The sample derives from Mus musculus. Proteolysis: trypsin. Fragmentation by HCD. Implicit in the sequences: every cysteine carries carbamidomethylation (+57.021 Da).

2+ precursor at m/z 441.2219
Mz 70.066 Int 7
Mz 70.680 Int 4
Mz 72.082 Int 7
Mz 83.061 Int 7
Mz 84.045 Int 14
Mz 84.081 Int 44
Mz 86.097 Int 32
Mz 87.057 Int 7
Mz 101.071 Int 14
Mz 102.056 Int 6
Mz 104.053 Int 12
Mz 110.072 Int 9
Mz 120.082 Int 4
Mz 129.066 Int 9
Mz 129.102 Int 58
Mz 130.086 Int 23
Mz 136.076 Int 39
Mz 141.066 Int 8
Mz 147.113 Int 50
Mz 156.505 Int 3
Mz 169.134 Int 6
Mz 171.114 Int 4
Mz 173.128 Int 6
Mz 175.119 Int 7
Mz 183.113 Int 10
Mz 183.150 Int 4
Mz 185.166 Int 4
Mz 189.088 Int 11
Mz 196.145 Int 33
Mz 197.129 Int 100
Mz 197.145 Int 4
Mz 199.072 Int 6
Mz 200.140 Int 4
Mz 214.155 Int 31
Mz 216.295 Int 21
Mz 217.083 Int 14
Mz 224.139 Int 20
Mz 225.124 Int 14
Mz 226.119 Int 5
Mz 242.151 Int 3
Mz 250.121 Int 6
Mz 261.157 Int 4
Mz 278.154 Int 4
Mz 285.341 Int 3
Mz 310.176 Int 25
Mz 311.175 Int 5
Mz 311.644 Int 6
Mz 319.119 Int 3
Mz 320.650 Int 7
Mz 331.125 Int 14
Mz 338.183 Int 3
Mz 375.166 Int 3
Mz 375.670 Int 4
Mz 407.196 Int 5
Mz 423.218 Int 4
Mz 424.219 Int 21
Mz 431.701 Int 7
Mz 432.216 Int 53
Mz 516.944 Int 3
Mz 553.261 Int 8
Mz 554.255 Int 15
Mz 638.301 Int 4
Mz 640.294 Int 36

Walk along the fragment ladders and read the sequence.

Neutral precursor mass: 880.429 Da, from m/z 441.2219 at charge 2+.

y series, read from the C-terminus, starting from water plus a proton (19.018):
y1 147.113: +128.095 = K
y2 310.176: +163.063 = Y
y3 424.219: +114.043 = N
y4 553.261: +129.042 = E
y5 640.294: +87.033 = S
Subtracting the last y ion from MH+: 241.14 = a gap consistent with L/I + Q

Putting the steps together: [241.14 Da]SENYK. This is not a full sequence.

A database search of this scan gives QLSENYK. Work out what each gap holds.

- QL: calculated 241.143, observed 241.14
The peptide's calculated mass is 880.429 Da.

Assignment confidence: firm
Peaks accounted for:
* 147.113 = y1
* 310.176 = y2
* 424.219 = y3
* 553.261 = y4
* 640.294 = y5
* 320.650 = y5++
* 242.151 = b2
* 129.102 = y1-H2O
* 130.086 = y1-NH3
* 407.196 = y3-NH3
* 311.644 = y5-H2O++
* 224.139 = b2-H2O
* 225.124 = b2-NH3
* 311.175 = b3-H2O
* 554.255 = b5-H2O
* 101.071 = a1
* 214.155 = a2
* 432.216 = p-H2O++
* 189.088 = SE-CO internal
* 199.072 = SE-H2O internal
* 217.083 = SE internal
* 331.125 = SEN internal
* 84.045 = immonium E-H2O
* 84.081 = immonium K-NH3
* 86.097 = immonium L/I
* 87.057 = immonium N
* 102.056 = immonium E
* 136.076 = immonium Y